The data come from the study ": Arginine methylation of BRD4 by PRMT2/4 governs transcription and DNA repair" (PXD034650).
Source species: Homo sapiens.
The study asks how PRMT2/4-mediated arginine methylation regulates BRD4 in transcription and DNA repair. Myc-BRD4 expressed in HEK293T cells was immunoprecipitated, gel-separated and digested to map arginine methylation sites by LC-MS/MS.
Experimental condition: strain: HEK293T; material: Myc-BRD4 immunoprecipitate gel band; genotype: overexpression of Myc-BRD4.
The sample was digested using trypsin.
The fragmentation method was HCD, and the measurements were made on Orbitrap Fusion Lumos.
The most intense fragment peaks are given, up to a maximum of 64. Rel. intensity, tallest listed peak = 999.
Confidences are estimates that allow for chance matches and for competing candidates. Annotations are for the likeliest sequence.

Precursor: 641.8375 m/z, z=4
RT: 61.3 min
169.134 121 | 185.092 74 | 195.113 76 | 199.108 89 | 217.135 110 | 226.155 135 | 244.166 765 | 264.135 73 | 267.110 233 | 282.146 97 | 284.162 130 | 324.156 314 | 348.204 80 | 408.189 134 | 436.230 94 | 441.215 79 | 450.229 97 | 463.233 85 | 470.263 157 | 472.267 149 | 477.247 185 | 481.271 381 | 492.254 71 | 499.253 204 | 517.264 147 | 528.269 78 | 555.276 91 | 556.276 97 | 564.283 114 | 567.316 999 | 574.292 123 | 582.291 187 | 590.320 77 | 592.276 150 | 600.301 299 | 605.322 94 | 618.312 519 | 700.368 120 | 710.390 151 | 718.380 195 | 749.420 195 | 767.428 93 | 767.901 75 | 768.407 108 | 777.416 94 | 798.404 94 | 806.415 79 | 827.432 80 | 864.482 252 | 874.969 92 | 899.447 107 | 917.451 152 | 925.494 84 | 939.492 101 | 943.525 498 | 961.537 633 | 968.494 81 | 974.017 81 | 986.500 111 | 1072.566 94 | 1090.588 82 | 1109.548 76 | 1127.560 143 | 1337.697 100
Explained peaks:
| m/z | ion |
|---|---|
| 244.166 | y2 +PK |
| 470.263 | y4 +PE |
| 567.316 | y5 +P |
| 284.162 | y5++ |
| 767.428 | y7 +SL |
| 864.482 | y8 +P |
| 961.537 | y9 +P |
| 481.271 | y9++ |
| 1090.588 | y10 +E |
| 767.901 | y14++ |
| 874.969 | y16++ +TI |
| 925.494 | y17++ +T |
| 974.017 | y18++ +P |
| 517.264 | b5 |
| 618.312 | b6 +T |
| 917.451 | b9 +PTT |
| 1127.560 | b11 +ID(-h2o) |
| 564.283 | b11++ |
| 1337.697 | b13 +PI |
| 492.254 | b14+++ +H |
| 899.447 | b17++ +EPP |
| 226.155 | y2-H2O |
| 749.420 | y7-H2O |
| 943.525 | y9-H2O |
| 472.267 | y9-H2O++ |
| 1072.566 | y10-H2O |
| 605.322 | y11-H2O++ |
| 710.390 | y13-H2O++ |
| 499.253 | b5-H2O |
| 600.301 | b6-H2O |
| 798.404 | b8-H2O |
| 450.229 | b9-H2O++ |
| 1109.548 | b11-H2O |
| 555.276 | b11-H2O++ |
| 590.320 | a6 |
| 185.092 | int PS |
| 195.113 | int PP |
| 199.108 | int TP |
| 264.135 | int PPS-H2O |
| 267.110 | int HE |
| 282.146 | int PPS |
| 324.156 | int EPP |
| 348.204 | int PIH |
| 477.247 | int PIHE |
| 768.407 | y14++ isotope |
Interpretation: KADTTTPTTID(-h2o)PIHEPPSLPPEPK
ID confidence: moderate
Alternatives: KADTTTPTT(-h2o)IDPIHEPPSLPPEPK (very weak); KADTTTPTTIDPIHE(-h2o)PPSLPPEPK (very weak)
From protein: Bromodomain-containing protein 4 (BRD4, O60885); Location: 291-314; Taxon: Homo sapiens